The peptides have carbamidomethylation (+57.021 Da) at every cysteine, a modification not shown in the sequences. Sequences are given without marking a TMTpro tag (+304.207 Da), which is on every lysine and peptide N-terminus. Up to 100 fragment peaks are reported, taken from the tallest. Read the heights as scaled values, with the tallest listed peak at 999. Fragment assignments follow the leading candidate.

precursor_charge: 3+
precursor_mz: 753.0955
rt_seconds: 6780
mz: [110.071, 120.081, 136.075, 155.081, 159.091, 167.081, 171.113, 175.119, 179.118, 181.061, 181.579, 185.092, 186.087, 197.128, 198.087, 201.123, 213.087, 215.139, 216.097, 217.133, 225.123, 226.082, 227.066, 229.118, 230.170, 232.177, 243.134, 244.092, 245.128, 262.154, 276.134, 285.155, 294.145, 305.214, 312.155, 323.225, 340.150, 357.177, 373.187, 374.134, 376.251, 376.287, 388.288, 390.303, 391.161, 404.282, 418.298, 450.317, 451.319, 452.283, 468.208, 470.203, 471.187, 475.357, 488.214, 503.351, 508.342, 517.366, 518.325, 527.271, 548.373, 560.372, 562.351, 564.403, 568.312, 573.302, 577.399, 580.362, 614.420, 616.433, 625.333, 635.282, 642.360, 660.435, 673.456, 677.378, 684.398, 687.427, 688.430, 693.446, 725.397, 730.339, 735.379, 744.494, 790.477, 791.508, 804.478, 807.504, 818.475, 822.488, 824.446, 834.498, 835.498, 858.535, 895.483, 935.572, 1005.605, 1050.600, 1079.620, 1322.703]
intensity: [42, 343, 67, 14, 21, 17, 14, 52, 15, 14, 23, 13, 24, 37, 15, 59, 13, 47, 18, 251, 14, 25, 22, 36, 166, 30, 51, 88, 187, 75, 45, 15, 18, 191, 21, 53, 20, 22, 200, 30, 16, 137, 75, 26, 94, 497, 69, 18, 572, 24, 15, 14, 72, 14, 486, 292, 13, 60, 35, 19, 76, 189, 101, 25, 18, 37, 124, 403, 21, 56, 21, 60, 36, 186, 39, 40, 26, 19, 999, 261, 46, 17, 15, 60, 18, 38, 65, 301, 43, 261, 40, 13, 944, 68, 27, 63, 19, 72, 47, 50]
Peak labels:
451.319  y1 +K
580.362  y2 +E
693.446  y3 +L
822.488  y4 +E
935.572  y5 +I
1050.600  y6 +D
404.282  b1 +V
503.351  b2 +V
560.372  b3 +G
688.430  b4 +Q
835.498  b5 +F
1079.620  b7 +PF
1322.703  b9 +QD
562.351  y2-H2O
804.478  y4-H2O
818.475  b5-NH3
376.287  a1
475.357  a2
660.435  a4
807.504  a5
186.087  int GQ
201.123  int DI-CO
215.139  int IE-CO
216.097  int QD-CO
217.133  int FP-CO
225.123  int IE-H2O
229.118  int DI
243.134  int IE
244.092  int QD
245.128  int FP
276.134  int QF
285.155  int VGQ
357.177  int QDI
373.187  int QFP
391.161  int FQD
488.214  int PFQD
730.339  int PFQDIE
120.081  F immonium
305.214  tag ion
Peptide matches:
1. VVGQFPFQDIELEK [confident, 99%]
Elemental formula: C93[13C]14H167N19[15N]4O29
Mass error: -0.2 ppm
Bond coverage: 12 of 13
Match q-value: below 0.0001
Protein match: Exocyst complex component 6B (Exoc6b, A6H5Z3)
Organism: Mus musculus
Precursor neutral mass: 2256.265 Da
Order not fixed by the main ion series: P6-F7

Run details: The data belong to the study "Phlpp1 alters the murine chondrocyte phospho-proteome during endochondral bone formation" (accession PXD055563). Origin (species): Mus musculus. Conditions of this sample: material: chondrocytes; extract: total protein (unenriched); fraction: 09. The sample was digested using trypsin. Recorded on Orbitrap Fusion Lumos.